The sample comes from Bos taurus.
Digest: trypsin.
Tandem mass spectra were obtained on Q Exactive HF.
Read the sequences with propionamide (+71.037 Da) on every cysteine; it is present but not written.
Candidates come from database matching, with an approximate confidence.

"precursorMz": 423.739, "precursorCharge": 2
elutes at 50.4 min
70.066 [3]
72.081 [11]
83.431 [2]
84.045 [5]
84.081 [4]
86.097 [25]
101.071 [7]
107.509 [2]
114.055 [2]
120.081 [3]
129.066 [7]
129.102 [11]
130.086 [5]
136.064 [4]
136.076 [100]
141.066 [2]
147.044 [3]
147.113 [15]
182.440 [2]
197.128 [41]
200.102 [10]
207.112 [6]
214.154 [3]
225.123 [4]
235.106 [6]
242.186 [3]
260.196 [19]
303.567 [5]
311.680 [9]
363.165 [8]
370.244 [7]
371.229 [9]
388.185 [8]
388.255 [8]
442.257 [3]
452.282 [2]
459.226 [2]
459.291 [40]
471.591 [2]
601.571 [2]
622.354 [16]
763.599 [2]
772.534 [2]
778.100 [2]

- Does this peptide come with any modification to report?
  Yes - cyclisation to pyroglutamate on the N-terminus.

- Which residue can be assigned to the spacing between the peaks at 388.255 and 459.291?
  A residue mass of 71.037, that of alanine (A), matches the observed gap of 71.036.

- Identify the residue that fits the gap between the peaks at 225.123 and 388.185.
  A residue mass of 163.063, that of tyrosine (Y), matches the observed gap of 163.062.

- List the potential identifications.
  (-17.03)-QIYAQLK, probability 99%

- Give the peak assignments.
  84.045 (a1), 84.081 (immonium K-NH3), 86.097 (immonium L/I), 101.071 (immonium Q), 129.102 (y1-H2O), 130.086 (y1-NH3), 136.076 (immonium Y), 147.113 (y1), 197.128 (a2), 200.102 (int AQ), 207.112 (b2-H2O), 225.123 (b2), 235.106 (int YA), 242.186 (y2-H2O), 260.196 (y2), 311.680 (y5++), 363.165 (int YAQ), 370.244 (y3-H2O), 371.229 (y3-NH3), 388.185 (b3), 388.255 (y3), 459.226 (b4), 459.291 (y4), 622.354 (y5)